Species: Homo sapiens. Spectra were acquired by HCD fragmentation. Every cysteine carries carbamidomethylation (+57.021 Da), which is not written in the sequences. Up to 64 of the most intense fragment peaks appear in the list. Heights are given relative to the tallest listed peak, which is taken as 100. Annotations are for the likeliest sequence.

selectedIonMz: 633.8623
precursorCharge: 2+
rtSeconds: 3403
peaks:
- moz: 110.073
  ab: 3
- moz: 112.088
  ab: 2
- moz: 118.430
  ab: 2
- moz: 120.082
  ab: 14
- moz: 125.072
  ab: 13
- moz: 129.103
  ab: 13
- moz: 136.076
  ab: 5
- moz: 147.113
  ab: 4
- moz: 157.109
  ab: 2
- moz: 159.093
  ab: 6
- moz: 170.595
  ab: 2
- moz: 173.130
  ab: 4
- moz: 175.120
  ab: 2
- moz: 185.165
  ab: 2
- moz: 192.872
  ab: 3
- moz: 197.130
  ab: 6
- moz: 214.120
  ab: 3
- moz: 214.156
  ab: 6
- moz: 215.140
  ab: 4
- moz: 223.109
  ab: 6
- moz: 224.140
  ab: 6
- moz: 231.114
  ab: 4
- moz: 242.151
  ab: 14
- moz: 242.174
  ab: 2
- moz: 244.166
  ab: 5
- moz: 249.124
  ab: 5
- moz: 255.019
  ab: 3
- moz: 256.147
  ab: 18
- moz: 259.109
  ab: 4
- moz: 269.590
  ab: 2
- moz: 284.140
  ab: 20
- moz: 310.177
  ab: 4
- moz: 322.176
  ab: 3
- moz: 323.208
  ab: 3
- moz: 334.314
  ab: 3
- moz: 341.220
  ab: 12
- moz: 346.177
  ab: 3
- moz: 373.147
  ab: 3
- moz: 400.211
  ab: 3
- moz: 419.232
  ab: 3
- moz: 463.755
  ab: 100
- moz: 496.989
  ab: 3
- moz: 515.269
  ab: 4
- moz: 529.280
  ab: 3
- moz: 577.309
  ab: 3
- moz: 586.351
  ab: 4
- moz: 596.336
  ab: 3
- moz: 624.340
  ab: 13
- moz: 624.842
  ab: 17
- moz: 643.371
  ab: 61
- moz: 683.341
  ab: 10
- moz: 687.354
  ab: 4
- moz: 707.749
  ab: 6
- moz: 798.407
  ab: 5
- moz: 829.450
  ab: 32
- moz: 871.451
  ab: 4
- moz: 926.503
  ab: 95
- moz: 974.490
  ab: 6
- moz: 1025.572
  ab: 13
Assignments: 147.113 y_1 +K; 244.166 y_2 +P; 586.351 y_4 +WR; 643.371 y_5 +G; 829.450 y_6 +W; 926.503 y_7 +P; 463.755 y_7²⁺; 1025.572 y_8 +V; 242.151 b_2 +QL; 341.220 b_3 +V; 129.103 y_1-H2O; 224.140 b_2-H2O; 323.208 b_3-H2O; 214.156 a_2; 197.130 int. VP; 256.147 int. PW-CO; 284.140 int. PW; 400.211 int. GWR; 683.341 int. PWGWR; 112.088 imm R-NH3; 159.093 imm W
Best hit: QLVPWGWRPK - 0.99
Mods: none; Calculated monoisotopic mass: 1265.7033 Da; Share of listed intensity explained: 71%; Bond coverage: 7 of 9; Organism: Homo sapiens; Order taken from the database: Q1-L2, W7-R8